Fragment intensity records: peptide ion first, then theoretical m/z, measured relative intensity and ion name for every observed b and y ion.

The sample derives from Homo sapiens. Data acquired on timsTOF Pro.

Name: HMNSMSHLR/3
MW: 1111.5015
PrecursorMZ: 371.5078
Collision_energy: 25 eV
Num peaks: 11
269.107 32 b2
288.203 30 y2
383.150 15 b3
425.262 26 y3
470.182 29 b4
512.294 100 y4
601.222 6 b5
643.334 18 y5
688.254 12 b6
730.366 9 y6
844.409 18 y7

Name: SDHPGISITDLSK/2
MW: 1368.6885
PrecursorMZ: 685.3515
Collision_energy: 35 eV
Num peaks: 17
234.145 24 y2
340.125 100 b3
347.229 36 y3
462.256 15 y4
494.199 30 b5
563.304 29 y5
607.283 17 b6
676.388 6 y6
694.315 16 b7
763.420 35 y7
807.400 15 b8
876.504 16 y8
933.525 22 y9
1023.474 22 b10
1030.578 63 y10
1136.558 9 b11
1223.590 20 b12

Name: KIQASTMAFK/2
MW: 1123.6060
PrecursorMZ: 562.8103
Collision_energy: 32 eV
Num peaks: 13
294.181 100 y2
365.218 35 y3
370.245 31 b3
441.282 39 b4
496.259 31 y4
597.307 18 y5
629.362 46 b6
684.339 48 y6
755.376 55 y7
760.402 74 b7
831.439 10 b8
883.434 79 y8
996.518 39 y9